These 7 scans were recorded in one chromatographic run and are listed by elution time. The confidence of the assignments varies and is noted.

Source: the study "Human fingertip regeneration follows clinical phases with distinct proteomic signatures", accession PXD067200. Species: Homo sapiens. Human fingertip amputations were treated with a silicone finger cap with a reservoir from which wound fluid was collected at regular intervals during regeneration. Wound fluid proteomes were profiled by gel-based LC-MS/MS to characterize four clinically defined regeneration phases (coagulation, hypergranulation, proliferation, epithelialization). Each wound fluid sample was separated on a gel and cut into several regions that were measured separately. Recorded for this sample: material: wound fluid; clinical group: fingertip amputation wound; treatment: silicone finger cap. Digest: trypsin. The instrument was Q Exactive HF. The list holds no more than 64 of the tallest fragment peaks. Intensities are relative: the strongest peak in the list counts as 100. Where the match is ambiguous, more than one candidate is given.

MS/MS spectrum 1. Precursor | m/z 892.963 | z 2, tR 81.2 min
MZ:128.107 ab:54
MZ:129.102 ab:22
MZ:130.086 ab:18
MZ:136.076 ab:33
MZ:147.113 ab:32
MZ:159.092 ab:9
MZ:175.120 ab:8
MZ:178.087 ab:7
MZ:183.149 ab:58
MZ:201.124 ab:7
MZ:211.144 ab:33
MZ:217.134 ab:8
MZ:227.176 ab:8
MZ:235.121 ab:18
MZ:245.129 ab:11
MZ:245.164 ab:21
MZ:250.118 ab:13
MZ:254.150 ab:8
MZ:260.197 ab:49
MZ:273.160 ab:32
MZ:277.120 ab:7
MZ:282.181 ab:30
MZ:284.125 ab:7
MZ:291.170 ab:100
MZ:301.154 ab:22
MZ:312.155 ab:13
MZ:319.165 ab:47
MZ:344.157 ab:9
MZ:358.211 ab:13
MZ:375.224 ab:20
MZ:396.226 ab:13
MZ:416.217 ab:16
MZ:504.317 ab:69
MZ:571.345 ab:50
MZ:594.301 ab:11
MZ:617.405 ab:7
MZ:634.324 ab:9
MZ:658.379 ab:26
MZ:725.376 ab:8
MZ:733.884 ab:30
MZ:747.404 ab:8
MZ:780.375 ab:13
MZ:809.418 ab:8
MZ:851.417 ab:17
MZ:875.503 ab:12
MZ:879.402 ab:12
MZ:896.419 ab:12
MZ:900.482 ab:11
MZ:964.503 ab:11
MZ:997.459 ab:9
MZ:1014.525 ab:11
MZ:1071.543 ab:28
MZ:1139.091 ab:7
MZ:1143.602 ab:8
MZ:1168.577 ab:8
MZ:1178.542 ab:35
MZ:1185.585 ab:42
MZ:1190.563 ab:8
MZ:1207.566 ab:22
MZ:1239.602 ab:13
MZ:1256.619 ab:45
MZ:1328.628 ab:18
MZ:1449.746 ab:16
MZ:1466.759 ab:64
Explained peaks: 147.11 is y1 +K; 260.20 is y2 +I; 375.22 is y3 +D; 571.35 is y5 +PV; 658.38 is y6 +S; 900.48 is y8 +NQ; 1014.53 is y9 +N; 1071.54 is y10 +G; 1185.59 is y11 +N; 1256.62 is y12 +A; 1466.76 is y14 +PI; 733.88 is y14^2; 319.17 is b2 +[+42.0106]-LY; 416.22 is b3 +P; 129.10 is y1-H2O; 130.09 is y1-NH3; 1239.60 is y12-NH3; 725.38 is y14-NH3^2; 301.15 is b2-H2O; 128.11 is a1; 291.17 is a2; 183.15 is internal PI-CO; 211.14 is internal PI; 282.18 is internal PIA; 312.16 is internal PVD; 396.23 is internal PIAN; 136.08 is imm(Y)
Leading candidate: [+42.0106]-LYPIANGNNQSPVDIK
Conf.: 75%
Other contenders: another sequence or form - 25%

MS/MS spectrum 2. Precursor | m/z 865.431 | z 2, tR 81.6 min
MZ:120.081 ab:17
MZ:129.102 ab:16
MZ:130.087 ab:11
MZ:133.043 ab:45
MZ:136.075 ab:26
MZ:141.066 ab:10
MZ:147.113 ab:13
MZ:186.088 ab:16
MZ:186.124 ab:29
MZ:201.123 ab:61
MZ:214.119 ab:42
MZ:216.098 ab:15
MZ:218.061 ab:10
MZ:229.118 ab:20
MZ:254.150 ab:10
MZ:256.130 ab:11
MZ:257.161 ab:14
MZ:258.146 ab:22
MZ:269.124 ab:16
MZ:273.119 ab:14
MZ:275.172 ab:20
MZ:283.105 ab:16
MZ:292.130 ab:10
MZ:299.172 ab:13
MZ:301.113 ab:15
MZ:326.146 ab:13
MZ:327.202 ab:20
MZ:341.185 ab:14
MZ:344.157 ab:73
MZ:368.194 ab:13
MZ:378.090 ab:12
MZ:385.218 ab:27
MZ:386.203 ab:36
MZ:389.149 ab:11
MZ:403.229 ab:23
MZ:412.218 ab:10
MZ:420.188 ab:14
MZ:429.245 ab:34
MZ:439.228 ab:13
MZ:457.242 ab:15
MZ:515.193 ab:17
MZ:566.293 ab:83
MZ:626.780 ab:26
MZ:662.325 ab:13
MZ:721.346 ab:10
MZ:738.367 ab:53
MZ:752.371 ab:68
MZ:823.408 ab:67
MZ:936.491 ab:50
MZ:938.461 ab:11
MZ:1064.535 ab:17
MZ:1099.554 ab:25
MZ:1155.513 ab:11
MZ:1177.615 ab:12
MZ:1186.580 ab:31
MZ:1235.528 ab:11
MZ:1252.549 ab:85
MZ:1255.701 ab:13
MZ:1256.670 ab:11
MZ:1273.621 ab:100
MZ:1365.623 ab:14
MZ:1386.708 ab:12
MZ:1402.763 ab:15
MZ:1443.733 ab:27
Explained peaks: 147.11 is y1 +K; 275.17 is y2 +Q; 403.23 is y3 +Q; 566.29 is y4 +Y; 752.37 is y5 +W; 823.41 is y6 +A; 936.49 is y7 +L; 1099.55 is y8 +Y; 1186.58 is y9 +S; 1273.62 is y10 +S; 1386.71 is y11 +I; 1443.73 is y12 +G; 344.16 is b4; 457.24 is b5 +I; 129.10 is y1-H2O; 130.09 is y1-NH3; 257.16 is y2-H2O; 258.15 is y2-NH3; 385.22 is y3-H2O; 386.20 is y3-NH3; 141.07 is b2-H2O; 269.12 is b3-H2O; 326.15 is b4-H2O; 439.23 is b5-H2O; 429.25 is a5; 186.09 is internal QG; 201.12 is internal IS; 216.10 is internal SQ; 273.12 is internal SQG; 292.13 is internal YQ; 299.17 is internal QGI; 420.19 is internal YQQ; 136.08 is imm(Y)
Leading candidate: ASQGISSYLAWYQQK
Conf.: 99%

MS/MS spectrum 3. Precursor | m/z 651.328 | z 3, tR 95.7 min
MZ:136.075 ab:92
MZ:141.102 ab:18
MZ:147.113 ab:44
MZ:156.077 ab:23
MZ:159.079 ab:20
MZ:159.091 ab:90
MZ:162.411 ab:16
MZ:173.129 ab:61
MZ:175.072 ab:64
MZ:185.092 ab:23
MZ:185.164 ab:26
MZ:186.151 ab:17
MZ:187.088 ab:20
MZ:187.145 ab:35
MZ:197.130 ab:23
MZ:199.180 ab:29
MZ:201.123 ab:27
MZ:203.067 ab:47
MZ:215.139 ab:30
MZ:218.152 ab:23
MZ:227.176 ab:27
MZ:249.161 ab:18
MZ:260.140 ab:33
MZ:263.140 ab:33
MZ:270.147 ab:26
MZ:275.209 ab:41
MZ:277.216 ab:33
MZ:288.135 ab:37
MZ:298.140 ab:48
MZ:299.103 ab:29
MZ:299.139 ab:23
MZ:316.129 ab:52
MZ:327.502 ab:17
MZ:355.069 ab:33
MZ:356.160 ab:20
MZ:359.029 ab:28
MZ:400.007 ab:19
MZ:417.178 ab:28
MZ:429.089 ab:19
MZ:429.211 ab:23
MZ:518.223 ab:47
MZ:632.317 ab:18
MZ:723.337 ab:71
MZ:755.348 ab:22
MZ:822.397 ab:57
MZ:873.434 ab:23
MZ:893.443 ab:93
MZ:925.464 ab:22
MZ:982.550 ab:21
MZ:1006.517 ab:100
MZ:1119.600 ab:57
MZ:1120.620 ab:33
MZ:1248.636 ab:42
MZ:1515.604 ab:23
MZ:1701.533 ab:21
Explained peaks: 147.11 is y1 +K; 275.21 is y2 +K; 723.34 is y6; 822.40 is y7 +V; 893.44 is y8 +A; 1006.52 is y9 +L; 1119.60 is y10 +I; 1248.64 is y11 +E; 203.07 is b2 +DS; 298.14 is b3-H2O; 175.07 is a2; 417.18 is internal TWE; 429.21 is internal WEI; 518.22 is internal TTWE; 159.09 is imm(W)
Leading candidate: DSITTWEILAVSMS[+27.9949]DKK
Conf.: 45%
Other contenders: DSITTWEILAVS[+27.9949]MSDKK - 45%; another sequence or form - 10%
These differ only in where the modification sits.

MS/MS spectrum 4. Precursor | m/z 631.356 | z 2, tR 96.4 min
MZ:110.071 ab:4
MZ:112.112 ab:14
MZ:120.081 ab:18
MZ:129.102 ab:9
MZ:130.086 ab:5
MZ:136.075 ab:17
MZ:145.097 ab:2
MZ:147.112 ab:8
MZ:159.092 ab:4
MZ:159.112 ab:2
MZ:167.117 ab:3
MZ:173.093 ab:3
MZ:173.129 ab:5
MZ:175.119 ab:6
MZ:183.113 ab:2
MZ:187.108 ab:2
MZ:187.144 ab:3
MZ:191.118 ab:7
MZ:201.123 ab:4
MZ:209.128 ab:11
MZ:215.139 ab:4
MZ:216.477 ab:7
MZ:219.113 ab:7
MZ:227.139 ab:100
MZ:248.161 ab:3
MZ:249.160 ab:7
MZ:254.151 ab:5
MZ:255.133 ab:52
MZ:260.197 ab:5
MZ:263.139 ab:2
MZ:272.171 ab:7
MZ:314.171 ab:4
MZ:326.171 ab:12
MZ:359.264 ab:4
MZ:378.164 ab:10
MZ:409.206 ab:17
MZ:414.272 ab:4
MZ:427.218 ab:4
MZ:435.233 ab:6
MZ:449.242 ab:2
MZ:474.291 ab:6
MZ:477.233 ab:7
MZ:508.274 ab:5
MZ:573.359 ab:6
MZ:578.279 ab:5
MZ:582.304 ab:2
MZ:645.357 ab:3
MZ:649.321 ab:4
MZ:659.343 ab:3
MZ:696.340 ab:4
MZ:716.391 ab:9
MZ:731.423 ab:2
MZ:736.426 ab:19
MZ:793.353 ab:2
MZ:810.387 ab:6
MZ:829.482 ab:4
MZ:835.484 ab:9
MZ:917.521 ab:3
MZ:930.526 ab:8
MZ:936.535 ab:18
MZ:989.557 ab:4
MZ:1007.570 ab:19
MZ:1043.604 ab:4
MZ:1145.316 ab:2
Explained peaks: 147.11 is y1 +K; 260.20 is y2 +L; 359.26 is y3 +V; 474.29 is y4 +D; 573.36 is y5 +V; 736.43 is y6 +Y; 835.48 is y7 +V; 936.54 is y8 +T; 1007.57 is y9 +A; 255.13 is b2 +[+26.0157]-DL; 326.17 is b3 +A; 427.22 is b4 +T; 129.10 is y1-H2O; 130.09 is y1-NH3; 989.56 is y9-H2O; 409.21 is b4-H2O; 508.27 is b5-H2O; 227.14 is a2; 145.10 is internal AT-CO; 173.09 is internal AT; 173.13 is internal TV-CO; 183.11 is internal TV-H2O; 201.12 is internal TV; 263.14 is internal VY; 314.17 is internal VDV; 378.16 is internal YVD; 477.23 is internal VYVD; 136.08 is imm(Y)
Leading candidate: [+26.0157]-DLATVYVDVLK
Conf.: 80%
Other contenders: another sequence or form - 20%

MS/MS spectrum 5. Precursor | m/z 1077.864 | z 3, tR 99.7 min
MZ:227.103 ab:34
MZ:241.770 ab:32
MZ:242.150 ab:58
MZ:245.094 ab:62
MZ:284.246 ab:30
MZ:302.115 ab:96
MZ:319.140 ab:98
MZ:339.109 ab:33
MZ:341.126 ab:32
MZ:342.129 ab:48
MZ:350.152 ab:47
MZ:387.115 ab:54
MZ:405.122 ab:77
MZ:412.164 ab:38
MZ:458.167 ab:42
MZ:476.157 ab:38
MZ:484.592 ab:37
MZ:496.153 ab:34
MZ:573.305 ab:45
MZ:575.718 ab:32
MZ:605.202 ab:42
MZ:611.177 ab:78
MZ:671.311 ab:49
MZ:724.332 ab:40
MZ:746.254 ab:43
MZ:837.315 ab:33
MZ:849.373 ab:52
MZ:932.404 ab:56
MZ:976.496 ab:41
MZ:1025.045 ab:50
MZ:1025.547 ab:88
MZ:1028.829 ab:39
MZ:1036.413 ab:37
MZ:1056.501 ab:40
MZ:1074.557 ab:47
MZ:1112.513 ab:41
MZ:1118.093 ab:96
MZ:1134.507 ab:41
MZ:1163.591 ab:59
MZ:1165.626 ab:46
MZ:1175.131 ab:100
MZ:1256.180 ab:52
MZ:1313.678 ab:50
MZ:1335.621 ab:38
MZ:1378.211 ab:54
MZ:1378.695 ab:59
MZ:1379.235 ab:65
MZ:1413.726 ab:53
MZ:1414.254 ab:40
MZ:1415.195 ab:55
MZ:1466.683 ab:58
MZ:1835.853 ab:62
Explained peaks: 573.31 is y5; 1025.55 is y17^2; 1175.13 is y20^2 +LSV; 1414.25 is y24^2; 245.09 is b2 +M[+15.9949]P; 405.12 is b3 +C[+57.0215]; 476.16 is b4 +A; 605.20 is b5 +E; 1378.70 is b23^2; 341.13 is b3-CH4SO; 387.12 is b3-H2O; 412.16 is b4-CH4SO; 458.17 is internal PC[+57.0215]AE
Leading candidate: M[+15.9949]PC[+57.0215]AEDYLSVVLNQLC[+57.0215]VLHEK[+42.0470]TPVSDR
Conf.: 30%
Other contenders: another sequence or form - 70%

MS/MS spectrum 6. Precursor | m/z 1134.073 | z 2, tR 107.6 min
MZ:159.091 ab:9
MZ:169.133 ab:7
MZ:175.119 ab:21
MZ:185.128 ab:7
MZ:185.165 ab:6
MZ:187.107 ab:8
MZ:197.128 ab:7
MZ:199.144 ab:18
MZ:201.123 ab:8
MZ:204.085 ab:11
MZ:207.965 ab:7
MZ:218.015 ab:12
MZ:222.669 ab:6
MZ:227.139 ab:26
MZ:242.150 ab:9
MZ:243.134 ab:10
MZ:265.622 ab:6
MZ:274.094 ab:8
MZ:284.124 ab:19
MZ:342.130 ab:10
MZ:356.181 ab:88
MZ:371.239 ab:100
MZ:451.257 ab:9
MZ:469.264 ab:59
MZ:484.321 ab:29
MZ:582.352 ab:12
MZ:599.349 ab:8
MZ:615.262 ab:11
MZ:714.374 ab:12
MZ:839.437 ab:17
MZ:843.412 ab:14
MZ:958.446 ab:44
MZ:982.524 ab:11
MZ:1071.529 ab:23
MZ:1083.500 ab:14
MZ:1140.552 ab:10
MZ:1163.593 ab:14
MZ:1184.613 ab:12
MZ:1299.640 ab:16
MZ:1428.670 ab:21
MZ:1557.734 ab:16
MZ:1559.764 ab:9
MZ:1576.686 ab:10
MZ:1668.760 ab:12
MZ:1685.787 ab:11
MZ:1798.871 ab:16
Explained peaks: 175.12 is y1 +R; 371.24 is y3 +PV; 484.32 is y4 +I; 599.35 is y5 +D; 714.37 is y6 +D; 843.41 is y7 +E; 958.45 is y8 +D; 1071.53 is y9 +I; 1184.61 is y10 +L; 1299.64 is y11 +D; 1428.67 is y12 +E; 1557.73 is y13 +E; 1685.79 is y14 +Q; 1798.87 is y15 +L; 227.14 is b2 +[+42.0106]-AL; 356.18 is b3 +E; 469.26 is b4 +I; 582.35 is b5 +L; 839.44 is b7 +QE; 1083.50 is b9 +ED; 1668.76 is b14; 451.26 is b4-H2O; 199.14 is a2; 169.13 is internal PV-CO; 197.13 is internal PV; 242.15 is internal LQ; 243.13 is internal LE
Leading candidate: [+42.0106]-ALEILQEEDLIDEDDIPVR
Conf.: 85%
Other contenders: another sequence or form - 15%

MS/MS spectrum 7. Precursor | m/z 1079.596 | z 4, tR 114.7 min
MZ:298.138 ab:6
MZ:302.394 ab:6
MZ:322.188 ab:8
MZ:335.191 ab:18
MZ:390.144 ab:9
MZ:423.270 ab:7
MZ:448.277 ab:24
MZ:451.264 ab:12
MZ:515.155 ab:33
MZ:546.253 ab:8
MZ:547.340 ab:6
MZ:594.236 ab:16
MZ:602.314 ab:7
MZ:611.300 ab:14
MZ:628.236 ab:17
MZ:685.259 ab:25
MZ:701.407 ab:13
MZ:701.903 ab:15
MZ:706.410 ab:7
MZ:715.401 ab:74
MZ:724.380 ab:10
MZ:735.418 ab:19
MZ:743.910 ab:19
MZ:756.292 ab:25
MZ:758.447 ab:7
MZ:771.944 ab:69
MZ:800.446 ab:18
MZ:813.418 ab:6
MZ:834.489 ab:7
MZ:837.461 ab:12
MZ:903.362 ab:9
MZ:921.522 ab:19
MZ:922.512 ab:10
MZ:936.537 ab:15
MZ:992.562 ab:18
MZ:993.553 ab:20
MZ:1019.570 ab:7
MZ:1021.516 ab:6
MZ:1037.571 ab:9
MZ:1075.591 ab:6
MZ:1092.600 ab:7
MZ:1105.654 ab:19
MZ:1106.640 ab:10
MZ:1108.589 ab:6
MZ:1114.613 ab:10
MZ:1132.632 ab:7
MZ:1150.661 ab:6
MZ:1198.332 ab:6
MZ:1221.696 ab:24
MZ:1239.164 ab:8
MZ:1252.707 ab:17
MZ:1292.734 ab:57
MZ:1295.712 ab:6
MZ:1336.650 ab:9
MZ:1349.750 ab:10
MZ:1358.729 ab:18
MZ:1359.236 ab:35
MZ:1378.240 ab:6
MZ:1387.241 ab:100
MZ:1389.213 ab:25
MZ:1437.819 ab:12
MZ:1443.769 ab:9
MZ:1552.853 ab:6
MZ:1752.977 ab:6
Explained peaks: 335.19 is y3 +TSK; 448.28 is y4 +L; 547.34 is y5 +V; 735.42 is y7 +ST; 834.49 is y8 +V; 921.52 is y9 +S; 992.56 is y10 +A; 1105.65 is y11 +L; 1252.71 is y12 +F; 1437.82 is y13 +K[+57.0215]; 1552.85 is y14 +D; 1752.98 is y16 +SL; 1114.61 is y21^2; 1387.24 is y26^2; 1443.77 is y27^2 +L; 451.26 is b4; 611.30 is b5 +C[+57.0215]; 724.38 is b6 +L; 837.46 is b7 +L; 936.54 is b8 +V; 1037.57 is b9 +T; 1150.66 is b10 +L; 1221.70 is b11 +A; 1292.73 is b12 +A; 715.40 is b13^2 +H; 771.94 is b14^2 +L; 1108.59 is b30^3; 1378.24 is y26-H2O^2; 1019.57 is b9-H2O; 423.27 is a4; 298.14 is internal PAE; 322.19 is internal AHL; 546.25 is internal PAEFT
Leading candidate: LLSHC[+57.0215]LLVTLAAHLPAEFTPAVHASLDK[+57.0215]FLASVSTVLTSK
Conf.: 80%
Other contenders: LLSHC[+57.0215]LLVTLAAHLPAEFTPAVHASLD[+57.0215]KFLASVSTVLTSK - 5%
These differ only in where the modification sits.